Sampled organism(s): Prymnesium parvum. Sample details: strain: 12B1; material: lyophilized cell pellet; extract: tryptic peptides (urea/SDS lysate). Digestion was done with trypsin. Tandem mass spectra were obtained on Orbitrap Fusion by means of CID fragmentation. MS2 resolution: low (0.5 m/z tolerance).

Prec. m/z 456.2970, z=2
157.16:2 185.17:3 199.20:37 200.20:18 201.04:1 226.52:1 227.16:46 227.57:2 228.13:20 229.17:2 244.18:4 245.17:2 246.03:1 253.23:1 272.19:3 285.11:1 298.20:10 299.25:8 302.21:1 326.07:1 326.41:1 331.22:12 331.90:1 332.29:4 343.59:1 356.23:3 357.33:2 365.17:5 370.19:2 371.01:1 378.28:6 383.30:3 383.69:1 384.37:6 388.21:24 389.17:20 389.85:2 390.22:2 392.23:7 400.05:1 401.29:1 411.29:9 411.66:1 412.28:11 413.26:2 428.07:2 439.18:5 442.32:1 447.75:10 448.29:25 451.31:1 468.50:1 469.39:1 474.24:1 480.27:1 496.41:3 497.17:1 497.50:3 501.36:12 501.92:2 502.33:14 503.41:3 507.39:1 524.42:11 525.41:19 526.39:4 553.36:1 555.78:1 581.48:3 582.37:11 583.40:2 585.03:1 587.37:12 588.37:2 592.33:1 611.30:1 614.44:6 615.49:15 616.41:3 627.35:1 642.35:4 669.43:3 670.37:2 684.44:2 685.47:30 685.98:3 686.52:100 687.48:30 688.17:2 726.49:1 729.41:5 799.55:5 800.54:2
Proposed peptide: IIALLGSPK
Estimated confidence: 0.60
Alternative assignments: LLALLGSPK, probability 0.35
Neutral mass: 910.579 Da
Fragment matches (first sequence): a2 199.20, b2 227.16, y2 244.18, b3 298.20, y3 331.22, y4-18 370.19, a4 383.30, y4 388.21, b4 411.29, a5 496.41, y5 501.36, b5 524.42, b6 581.48, y6 614.44, y7 685.47